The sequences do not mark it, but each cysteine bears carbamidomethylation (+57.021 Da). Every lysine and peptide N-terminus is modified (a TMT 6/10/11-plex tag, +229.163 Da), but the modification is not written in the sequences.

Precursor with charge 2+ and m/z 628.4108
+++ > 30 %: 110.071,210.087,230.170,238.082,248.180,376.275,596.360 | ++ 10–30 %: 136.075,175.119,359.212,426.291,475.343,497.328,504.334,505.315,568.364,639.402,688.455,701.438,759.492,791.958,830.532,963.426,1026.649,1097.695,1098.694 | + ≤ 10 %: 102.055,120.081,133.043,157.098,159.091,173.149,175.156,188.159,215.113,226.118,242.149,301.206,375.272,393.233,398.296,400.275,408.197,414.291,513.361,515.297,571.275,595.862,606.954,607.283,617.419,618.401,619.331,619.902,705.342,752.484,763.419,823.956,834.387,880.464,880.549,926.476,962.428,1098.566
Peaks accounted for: 376.275 y1; 504.334 y2; 617.419 y3; 688.455 y4; 759.492 y5; 830.532 y6; 426.291 b2; 497.328 b3; 568.364 b4; 639.402 b5; 752.484 b6; 880.549 b7; 398.296 a2; 619.902 precursor-NH3++; 242.149 internal-VAA; 230.170 tag ion
Peptide: PVAAALQK
Certainty: 99%
Chemical formula: C52[13C]8H104N12[15N]2O14
Calculated monoisotopic mass: 1254.8066 Da
Precursor mass error: +0.4 ppm
Matched intensity: 37%
Cleavages seen: 6 of 7
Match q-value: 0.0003
Protein match: Phosphoglycerate kinase (pgk, A0A6P1ZLI5)
Residues: 76-83
Precursor neutral mass: 1254.807 Da
Stretches of unproven order: P1-V2

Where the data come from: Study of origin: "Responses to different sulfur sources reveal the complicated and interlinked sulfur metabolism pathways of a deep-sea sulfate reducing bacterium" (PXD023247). Taxonomy: Oceanidesulfovibrio marinus. Sample conditions: run type: fraction series; strain: CS1; material: cells. The proteins had been digested by trypsin. The instrument was Q Exactive Plus, and the fragmentation method was HCD.